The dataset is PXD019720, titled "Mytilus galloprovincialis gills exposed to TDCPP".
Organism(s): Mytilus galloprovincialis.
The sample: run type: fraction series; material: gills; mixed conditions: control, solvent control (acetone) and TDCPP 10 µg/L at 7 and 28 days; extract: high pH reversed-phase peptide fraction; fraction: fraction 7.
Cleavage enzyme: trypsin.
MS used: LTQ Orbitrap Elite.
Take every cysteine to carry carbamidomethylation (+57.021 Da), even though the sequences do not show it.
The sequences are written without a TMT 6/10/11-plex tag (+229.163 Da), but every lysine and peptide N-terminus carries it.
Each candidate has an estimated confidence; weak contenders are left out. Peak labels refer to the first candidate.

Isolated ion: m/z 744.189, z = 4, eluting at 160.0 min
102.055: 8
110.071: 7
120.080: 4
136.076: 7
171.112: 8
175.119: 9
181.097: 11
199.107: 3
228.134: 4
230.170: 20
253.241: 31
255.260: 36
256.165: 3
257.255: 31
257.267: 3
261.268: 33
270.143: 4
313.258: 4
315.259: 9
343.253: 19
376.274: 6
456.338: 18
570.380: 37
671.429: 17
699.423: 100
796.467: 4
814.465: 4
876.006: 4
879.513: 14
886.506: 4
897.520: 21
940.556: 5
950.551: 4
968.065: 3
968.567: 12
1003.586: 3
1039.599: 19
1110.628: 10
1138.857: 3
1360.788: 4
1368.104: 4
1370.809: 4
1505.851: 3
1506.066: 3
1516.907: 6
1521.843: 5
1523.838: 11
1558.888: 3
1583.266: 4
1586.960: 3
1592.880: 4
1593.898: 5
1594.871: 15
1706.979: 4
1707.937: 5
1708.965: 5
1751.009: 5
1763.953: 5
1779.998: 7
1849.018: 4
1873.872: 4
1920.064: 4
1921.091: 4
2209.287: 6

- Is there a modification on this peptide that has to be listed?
  None to report.

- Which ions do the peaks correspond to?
  - 175.12: y1
- 181.10: y3 2+
- 1516.91: y10
- 1751.01: y12
- 876.01: y12 2+
- 968.07: y14 2+
- 1003.59: y15 2+
- 343.25: b1
- 456.34: b2
- 570.38: b3
- 699.42: b4
- 796.47: b5
- 897.52: b6
- 968.57: b7
- 1039.60: b8
- 1110.63: b9
- 879.51: b6-H2O
- 950.55: b7-H2O
- 315.26: a1
- 671.43: a4
- 171.11: int GL
- 199.11: int PT
- 228.13: int IN
- 256.17: int AAI
- 270.14: int PTA
- 102.06: E immonium
- 136.08: Y immonium
- 230.17: intact tag

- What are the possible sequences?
  IINEPTAAAIAYGLDKKVGGER [99%]

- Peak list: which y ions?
  y1, y3, y10, y12, y14 and y15.

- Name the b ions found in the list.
  b1, b2, b3, b4, b5, b6, b7, b8 and b9.

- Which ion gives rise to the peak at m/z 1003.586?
  m/z 1003.586 is due to y15 2+, that is, the last 15 residues (AAIAYGLDKKVGGER), charge 2+.